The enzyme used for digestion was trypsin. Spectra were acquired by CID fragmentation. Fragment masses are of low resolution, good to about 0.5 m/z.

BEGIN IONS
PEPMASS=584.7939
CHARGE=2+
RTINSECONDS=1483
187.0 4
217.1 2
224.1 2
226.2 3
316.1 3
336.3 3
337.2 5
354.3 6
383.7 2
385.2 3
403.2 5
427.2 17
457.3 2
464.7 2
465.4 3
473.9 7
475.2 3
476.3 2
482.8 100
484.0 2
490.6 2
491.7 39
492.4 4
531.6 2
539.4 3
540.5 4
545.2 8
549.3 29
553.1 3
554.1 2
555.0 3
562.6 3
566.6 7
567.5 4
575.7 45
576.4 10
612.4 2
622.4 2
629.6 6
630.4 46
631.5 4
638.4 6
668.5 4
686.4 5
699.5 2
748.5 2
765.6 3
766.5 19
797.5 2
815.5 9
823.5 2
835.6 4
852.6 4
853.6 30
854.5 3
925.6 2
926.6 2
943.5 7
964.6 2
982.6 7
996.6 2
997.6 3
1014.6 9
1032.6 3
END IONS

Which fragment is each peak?
y8-H2O^2 482.8 | y5 630.4 | prec-H2O^2 575.7 | y8^2 491.7 | y7 853.6 | y9^2 549.3 | y6 766.5 | y7^2 427.2 | b9 1014.6 | b7 815.5 | y8 982.6 | b8 943.5 | y3 354.3 | b6 686.4 | b4 403.2 | y3-NH3 337.2 | y5 isotope 631.5 | y7-H2O 835.6 | b6-H2O 668.5 | b3 316.1 | y2 226.2 | b5 539.4 | b4-H2O 385.2 | y3-H2O 336.3 | y7 isotope 854.5 | y4-H2O 465.4 | b9-NH3 997.6 | y8-H2O 964.6 | y5-H2O 612.4 | y6-H2O 748.5 | b9-H2O 996.6 | b7-H2O 797.5 | b8-H2O 925.6

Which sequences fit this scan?
1. ADESK[Label:13C(6)15N(2)]FEQAK[Label:13C(6)15N(2)] (99%)

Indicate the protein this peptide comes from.
UPF0337 protein SAV0840 (SAV0840, Q99VG5), residues 2 to 11.

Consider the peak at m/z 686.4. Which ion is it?
The signal at m/z 686.4 is annotated b6: the first 6 residues (ADESKF), charge 1+.